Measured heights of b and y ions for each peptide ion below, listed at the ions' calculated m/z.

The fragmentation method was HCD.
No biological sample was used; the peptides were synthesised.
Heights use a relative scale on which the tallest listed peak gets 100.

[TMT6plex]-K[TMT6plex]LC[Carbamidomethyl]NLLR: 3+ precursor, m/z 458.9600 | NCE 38
  175.119;90 <y1>
  288.203;7 <y2>
  294.218;16 <b1^2>
  350.760;18 <b2^2>
  401.287;9 <y3>
  430.775;28 <b3^2>
  487.797;100 <b4^2>
  515.330;8 <y4>
  544.339;39 <b5^2>
  600.881;19 <b6^2>
  675.361;10 <y5>
  788.445;15 <y6>
  974.586;3 <b4>

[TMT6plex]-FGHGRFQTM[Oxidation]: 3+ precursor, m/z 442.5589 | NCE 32
  166.053;57 <y1>
  267.101;14 <y2>
  286.163;19 <b3^2>
  377.239;18 <b1>
  392.724;42 <b5^2>
  434.260;100 <b2>
  466.259;22 <b6^2>
  530.288;67 <b7^2>
  571.319;10 <b3>
  580.812;16 <b8^2>
  755.350;13 <y6>

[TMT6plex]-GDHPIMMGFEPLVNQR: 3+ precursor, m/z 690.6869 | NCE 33
  175.119;9 <y1>
  270.142;15 <b3^2>
  287.192;1 <b1>
  303.178;3 <y2>
  318.669;14 <b4^2>
  363.716;3 <y6^2>
  375.211;33 <b5^2>
  402.219;40 <b2>
  417.220;6 <y3>
  440.731;18 <b6^2>
  506.251;2 <b7^2>
  516.289;8 <y4>
  534.762;8 <b8^2>
  539.278;100 <b3>
  629.373;7 <y5>
  636.330;3 <b4>
  726.426;54 <y6>
  749.414;7 <b5>
  855.468;9 <y7>
  880.455;3 <b6>
  1002.537;7 <y8>
  1059.558;25 <y9>
  1068.517;2 <b8>
  1190.599;18 <y10>
  1215.585;1 <b9>
  1321.639;20 <y11>
  1434.723;2 <y12>

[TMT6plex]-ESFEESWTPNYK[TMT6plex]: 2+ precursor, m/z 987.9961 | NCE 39
  359.213;34 <b1>
  376.276;36 <y1>
  446.245;26 <b2>
  539.339;25 <y2>
  593.313;22 <b3>
  653.382;9 <y3>
  722.356;33 <b4>
  750.435;100 <y4>
  851.398;31 <b5>
  938.430;34 <b6>
  1037.562;5 <y6>
  1124.510;16 <b7>
  1225.557;14 <b8>
  1253.636;3 <y8>
  1382.679;2 <y9>
  1436.653;2 <b10>
  1616.779;1 <y11>

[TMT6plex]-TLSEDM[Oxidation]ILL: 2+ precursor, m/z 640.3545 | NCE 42
  132.102;2 <y1>
  245.186;6 <y2>
  331.218;10 <b1>
  444.302;19 <b2>
  531.334;17 <b3>
  660.377;15 <b4>
  775.404;100 <b5>
  922.439;21 <b6>
  1035.523;1 <b7>

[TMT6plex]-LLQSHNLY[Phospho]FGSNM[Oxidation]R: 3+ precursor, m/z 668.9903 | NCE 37
  175.119;14 <y1>
  343.254;18 <b1>
  404.748;40 <b5^2>
  436.197;2 <y3>
  456.338;20 <b2>
  461.769;100 <b6^2>
  518.311;24 <b7^2>
  523.229;3 <y4>
  580.251;10 <y5>
  584.397;43 <b3>
  639.826;21 <b8^2>
  671.429;59 <b4>
  713.360;2 <b9^2>
  727.319;15 <y6>
  741.871;3 <b10^2>
  808.488;9 <b5>
  922.531;3 <b6>
  970.349;8 <y7>
  1083.433;4 <y8>
  1197.476;3 <y9>

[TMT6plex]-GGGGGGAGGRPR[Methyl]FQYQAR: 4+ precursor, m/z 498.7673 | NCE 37
  175.119;40 <y1>
  246.156;9 <y2>
  287.192;5 <b1>
  344.213;7 <b2>
  374.215;13 <y3>
  394.221;5 <b12^3>
  401.235;27 <b3>
  443.244;5 <b13^3>
  457.244;21 <b10^2>
  458.256;65 <b4>
  474.257;8 <y12^3>
  485.930;9 <b14^3>
  493.264;7 <y13^3>
  512.271;8 <y14^3>
  515.278;46 <b5>
  531.278;20 <y15^3>
  537.278;25 <y4>
  540.291;71 <y8^2>
  550.285;4 <y16^3>
  569.292;18 <y17^3>
  572.299;100 <b6>
  582.971;28 <b16^3>
  606.650;20 <b17^3>
  643.336;9 <b7>
  665.337;13 <y5>
  796.414;6 <y15^2>
  812.405;9 <y6>
  853.435;4 <y17^2>

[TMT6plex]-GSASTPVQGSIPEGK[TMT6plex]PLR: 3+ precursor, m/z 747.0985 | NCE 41
  175.119;18 <y1>
  287.192;6 <b1>
  374.224;12 <b2>
  385.256;15 <y3>
  400.271;12 <y5^2>
  445.261;21 <b3>
  513.319;26 <y7^2>
  532.293;42 <b4>
  569.861;3 <y8^2>
  613.377;10 <y9^2>
  633.341;100 <b5>
  641.888;2 <y10^2>
  705.917;3 <y11^2>
  730.393;2 <b6>
  742.514;1 <y4>
  755.451;1 <y12^2>
  799.535;20 <y5>
  803.978;4 <y13^2>
  829.462;25 <b7>
  854.501;2 <y14^2>
  928.578;4 <y6>
  957.520;5 <b8>
  1014.542;4 <b9>
  1025.630;58 <y7>
  1033.088;1 <b17^2>
  1101.574;7 <b10>
  1138.715;4 <y8>
  1214.658;2 <b11>
  1225.747;4 <y9>
  1282.768;14 <y10>
  1410.827;6 <y11>
  1509.895;2 <y12>
  1606.948;4 <y13>

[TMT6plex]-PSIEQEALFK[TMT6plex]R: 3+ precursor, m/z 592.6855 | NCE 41
  175.119;88 <y1>
  266.692;4 <y2^2>
  327.223;3 <b1>
  340.226;5 <y3^2>
  396.768;7 <y4^2>
  414.255;62 <b2>
  432.287;69 <y5^2>
  496.808;5 <y6^2>
  527.339;78 <b3>
  532.377;9 <y2>
  560.837;30 <y7^2>
  625.359;16 <y8^2>
  656.382;100 <b4>
  679.445;18 <y3>
  681.901;14 <y9^2>
  725.417;20 <y10^2>
  784.440;55 <b5>
  792.529;13 <y4>
  801.469;39 <b10^2>
  863.566;31 <y5>
  913.483;54 <b6>
  984.520;39 <b7>
  992.609;21 <y6>
  1097.604;18 <b8>
  1120.668;25 <y7>
  1244.672;6 <b9>
  1249.710;33 <y8>
  1362.794;10 <y9>
  1449.826;22 <y10>

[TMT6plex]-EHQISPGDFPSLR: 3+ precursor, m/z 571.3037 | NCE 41
  175.119;27 <y1>
  236.648;1 <y4^2>
  248.639;15 <b2^2>
  288.203;4 <y2>
  312.669;56 <b3^2>
  359.213;48 <b1>
  369.211;1 <b4^2>
  375.235;5 <y3>
  412.727;3 <b5^2>
  444.732;5 <y8^2>
  472.288;28 <y4>
  496.272;100 <b2>
  619.356;70 <y5>
  624.330;41 <b3>
  734.383;7 <y6>
  737.414;6 <b4>
  791.405;20 <y7>
  824.446;2 <b5>
  888.457;29 <y8>
  975.489;13 <y9>
  1088.573;3 <y10>

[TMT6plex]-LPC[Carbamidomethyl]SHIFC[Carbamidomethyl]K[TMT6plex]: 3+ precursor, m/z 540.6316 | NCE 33
  342.191;3 <y3^2>
  343.254;16 <b1>
  376.276;20 <y1>
  412.718;86 <b5^2>
  467.263;2 <y5^2>
  469.260;18 <b6^2>
  510.779;2 <y6^2>
  536.306;42 <y2>
  542.794;6 <b7^2>
  600.338;12 <b3>
  639.320;13 <y8^2>
  683.375;100 <y3>
  687.370;43 <b4>
  796.459;31 <y4>
  824.429;14 <b5>
  933.518;1 <y5>

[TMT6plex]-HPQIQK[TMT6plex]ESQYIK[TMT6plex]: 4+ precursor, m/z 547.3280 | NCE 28
  245.184;5 <y2^2>
  296.674;48 <b3^2>
  326.715;3 <y3^2>
  353.216;18 <b4^2>
  367.229;91 <b1>
  376.276;62 <y1>
  390.744;2 <y4^2>
  397.585;24 <b6^3>
  417.245;14 <b5^2>
  440.599;31 <b7^3>
  464.282;4 <b2>
  469.610;24 <b8^3>
  489.360;54 <y2>
  494.629;2 <y8^3>
  512.296;50 <b9^3>
  532.324;2 <y9^3>
  566.651;42 <b10^3>
  592.340;12 <b3>
  595.874;5 <b6^2>
  604.345;5 <b11^3>
  607.361;100 <y11^3>
  652.423;46 <y3>
  660.395;9 <b7^2>
  677.411;31 <y7^2>
  703.911;13 <b8^2>
  705.424;4 <b4>
  741.440;35 <y8^2>
  767.941;21 <b9^2>
  780.482;12 <y4>
  797.982;27 <y9^2>
  849.472;9 <b10^2>
  862.011;2 <y10^2>
  867.514;9 <y5>
  996.556;5 <y6>

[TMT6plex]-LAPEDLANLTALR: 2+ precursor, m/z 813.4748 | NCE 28
  175.119;17 <y1>
  288.203;4 <y2>
  343.254;60 <b1>
  414.291;100 <b2>
  606.833;5 <y11^2>
  640.387;9 <b4>
  755.414;53 <b5>
  758.452;6 <y7>
  868.498;4 <b6>
  871.536;52 <y8>
  939.535;5 <b7>
  986.563;7 <y9>
  1053.578;6 <b8>
  1166.662;6 <b9>
  1212.658;75 <y11>
  1283.695;46 <y12>
  1338.747;4 <b11>
  1451.831;10 <b12>